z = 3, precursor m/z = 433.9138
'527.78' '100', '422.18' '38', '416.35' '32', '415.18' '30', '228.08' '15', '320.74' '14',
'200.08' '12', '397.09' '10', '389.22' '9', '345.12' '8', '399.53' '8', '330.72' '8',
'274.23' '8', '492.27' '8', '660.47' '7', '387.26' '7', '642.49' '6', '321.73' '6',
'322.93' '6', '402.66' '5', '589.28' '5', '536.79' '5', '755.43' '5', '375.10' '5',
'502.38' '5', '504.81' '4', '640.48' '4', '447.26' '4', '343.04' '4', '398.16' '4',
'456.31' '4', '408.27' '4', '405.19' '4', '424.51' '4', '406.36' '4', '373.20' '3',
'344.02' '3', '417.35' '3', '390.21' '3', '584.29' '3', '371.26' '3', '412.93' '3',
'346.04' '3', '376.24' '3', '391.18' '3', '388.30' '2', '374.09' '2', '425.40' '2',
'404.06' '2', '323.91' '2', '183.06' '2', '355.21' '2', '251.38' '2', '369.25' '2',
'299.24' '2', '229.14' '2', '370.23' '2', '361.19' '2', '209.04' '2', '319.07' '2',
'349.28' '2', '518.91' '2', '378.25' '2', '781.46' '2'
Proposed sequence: NLADIIGTLDVR (0.99)
Modifications: none
Monoisotopic mass: 1298.7194 Da
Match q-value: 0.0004
Neutral mass: 1298.720 Da
Residues the ladder does not order: N1-L2, D4-I5, G7-T8, V11-R12
Fragment ions:
a2: 200.08
b2: 228.08
y2: 274.23
b3: 299.24
b6^2: 320.74
y6^2: 330.72
y3-18: 371.26
y7^2: 387.26
y3: 389.22
y3 iso1: 390.21
b8^2: 399.53
y4: 502.38
y10-18^2: 527.78
b6: 640.48
y6: 660.47

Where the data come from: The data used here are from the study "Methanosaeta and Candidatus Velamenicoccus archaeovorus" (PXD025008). Conditions of this sample: run type: fraction series; organism: Methanosaeta and Candidatus Velamenicoccus archaeovorus (enrichment culture); material: cells; medium: methanogenic medium with limonene as carbon source; fraction: gel slice 01. The proteins underwent trypsin digestion. Fragmentation by CID; spectra measured on LTQ Orbitrap Velos. Expect fragment mass errors of up to 0.5 m/z.